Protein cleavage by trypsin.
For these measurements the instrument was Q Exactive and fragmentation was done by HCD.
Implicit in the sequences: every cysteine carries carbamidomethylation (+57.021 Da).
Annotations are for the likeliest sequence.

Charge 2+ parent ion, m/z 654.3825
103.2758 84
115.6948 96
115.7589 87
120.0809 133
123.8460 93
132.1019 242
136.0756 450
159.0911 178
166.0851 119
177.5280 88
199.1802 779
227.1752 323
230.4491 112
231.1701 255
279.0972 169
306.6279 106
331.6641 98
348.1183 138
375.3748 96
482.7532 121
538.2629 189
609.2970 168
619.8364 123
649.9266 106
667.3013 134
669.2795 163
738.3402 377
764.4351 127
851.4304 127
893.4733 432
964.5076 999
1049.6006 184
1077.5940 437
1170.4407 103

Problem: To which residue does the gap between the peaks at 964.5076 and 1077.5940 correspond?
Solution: The peaks are 113.0864 apart, matching leucine or isoleucine (L/I) with residue mass 113.0841.

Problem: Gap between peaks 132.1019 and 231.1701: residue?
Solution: Gap of 99.0682 observed, consistent with residue mass 99.0684 for valine (V).

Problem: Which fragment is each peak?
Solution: 132.1019 = y1+, 199.1802 = a2+, 227.1752 = b2+, 231.1701 = y2+, 482.7532 = b9++, 764.4351 = b7+, 893.4733 = b8+, 964.5076 = b9+, 1049.6006 = a10+, 1077.5940 = b10+

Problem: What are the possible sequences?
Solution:
1. LIEALSHEAIVL - 0.99

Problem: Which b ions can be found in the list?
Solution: b2, b7, b8, b9 and b10.

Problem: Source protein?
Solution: Protein RCC2 (Rcc2, Q8BK67), residues 193 to 204.

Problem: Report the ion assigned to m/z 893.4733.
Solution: m/z 893.4733 = b8+; the first 8 residues (LIEALSHE), charge 1+.